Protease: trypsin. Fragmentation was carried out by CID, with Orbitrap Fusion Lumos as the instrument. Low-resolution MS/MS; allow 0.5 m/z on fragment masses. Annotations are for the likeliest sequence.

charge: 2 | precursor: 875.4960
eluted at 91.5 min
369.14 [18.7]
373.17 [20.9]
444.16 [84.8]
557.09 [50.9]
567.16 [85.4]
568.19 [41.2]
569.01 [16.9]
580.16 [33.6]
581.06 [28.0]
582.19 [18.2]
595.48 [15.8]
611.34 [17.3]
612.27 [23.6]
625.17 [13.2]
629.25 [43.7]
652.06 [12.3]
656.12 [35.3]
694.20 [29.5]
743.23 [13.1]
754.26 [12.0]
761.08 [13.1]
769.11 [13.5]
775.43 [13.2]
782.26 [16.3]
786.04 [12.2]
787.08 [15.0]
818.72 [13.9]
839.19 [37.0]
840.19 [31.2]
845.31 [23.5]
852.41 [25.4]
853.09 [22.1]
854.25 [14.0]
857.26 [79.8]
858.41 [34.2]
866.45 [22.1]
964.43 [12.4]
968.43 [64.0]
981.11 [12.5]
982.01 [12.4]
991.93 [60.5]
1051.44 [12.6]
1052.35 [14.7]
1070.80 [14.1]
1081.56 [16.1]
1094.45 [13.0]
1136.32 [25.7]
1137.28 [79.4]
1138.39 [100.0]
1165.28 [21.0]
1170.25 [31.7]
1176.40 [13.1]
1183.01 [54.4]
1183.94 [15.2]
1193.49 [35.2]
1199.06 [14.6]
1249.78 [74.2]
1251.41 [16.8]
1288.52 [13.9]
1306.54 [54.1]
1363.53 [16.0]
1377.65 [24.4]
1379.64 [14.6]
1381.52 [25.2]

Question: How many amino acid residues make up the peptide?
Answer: Its length is 17 residues.

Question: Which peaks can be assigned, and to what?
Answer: 373.17 y(3), 444.16 y(4), 557.09 y(5), 656.12 y(6), 769.11 y(7), 968.43 y(9), 1081.56 y(10), 1249.78 y(12), 625.17 y(12)^2+, 1363.53 y(13), 818.72 y(16)^2+, 782.26 b(8), 1094.45 b(11), 1193.49 b(12), 1306.54 b(13), 1377.65 b(14), 369.14 b(4)-H2O, 580.16 b(6)-H2O, 652.06 b(7)-NH3, 964.43 b(10)-NH3, 1176.40 b(12)-NH3, 1288.52 b(13)-H2O, 866.45 prec-H2O^2+

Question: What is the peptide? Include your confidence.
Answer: IDASNPAIQALVIAPTR, probability 99%

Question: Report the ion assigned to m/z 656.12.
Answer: At m/z 656.12 the ion is y(6), which denotes the last 6 residues (VIAPTR), charge 1+.

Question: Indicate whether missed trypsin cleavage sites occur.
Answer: It has none.

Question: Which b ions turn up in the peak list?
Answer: b8, b11, b12, b13 and b14.

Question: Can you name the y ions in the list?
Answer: y3, y4, y5, y6, y7, y9, y10, y12, y13 and y16.